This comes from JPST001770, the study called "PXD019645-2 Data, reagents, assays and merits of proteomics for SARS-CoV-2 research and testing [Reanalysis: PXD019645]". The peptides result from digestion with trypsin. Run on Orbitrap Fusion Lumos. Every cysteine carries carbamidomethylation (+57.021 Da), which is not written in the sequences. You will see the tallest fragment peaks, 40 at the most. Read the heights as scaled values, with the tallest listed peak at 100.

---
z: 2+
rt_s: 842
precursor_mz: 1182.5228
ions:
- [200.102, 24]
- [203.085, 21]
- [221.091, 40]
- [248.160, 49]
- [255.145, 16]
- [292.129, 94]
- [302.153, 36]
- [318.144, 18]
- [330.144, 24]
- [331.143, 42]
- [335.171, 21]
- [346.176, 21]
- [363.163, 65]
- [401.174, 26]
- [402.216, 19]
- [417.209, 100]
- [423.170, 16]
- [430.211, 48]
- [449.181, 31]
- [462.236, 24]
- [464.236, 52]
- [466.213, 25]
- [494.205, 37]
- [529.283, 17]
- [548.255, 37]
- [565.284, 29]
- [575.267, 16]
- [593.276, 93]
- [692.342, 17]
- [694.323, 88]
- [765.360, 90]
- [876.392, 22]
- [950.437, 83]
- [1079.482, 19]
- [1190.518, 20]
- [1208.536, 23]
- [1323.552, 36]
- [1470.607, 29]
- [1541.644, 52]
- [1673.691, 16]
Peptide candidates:
1) YGAAMVVMAFDEEGQATETDTK	99%
Chemical formula: C100H154N24O38S2
Error: +0.6 ppm
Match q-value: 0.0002
Neutral mass: 2363.031 Da
Residues the ladder does not order: Y1-G2, G14-Q15, T17-E18, T19-D20, T21-K22
Annotation:
ion	m/z
int(QA)	200.102
int(AM)	203.085
b2	221.091
y2	248.160
b3	292.129
int(AMV)	302.153
int(GAAM)	331.143
a4	335.171
b4	363.163
y4	464.236
a5	466.213
b5	494.205
b6-H2O	575.267
b6	593.276
b7	692.342
y6	694.323
y7	765.360
y8-NH3	876.392
y9	950.437
y10	1079.482
y11-H2O	1190.518
y11	1208.536
y12	1323.552
y13	1470.607
y14	1541.644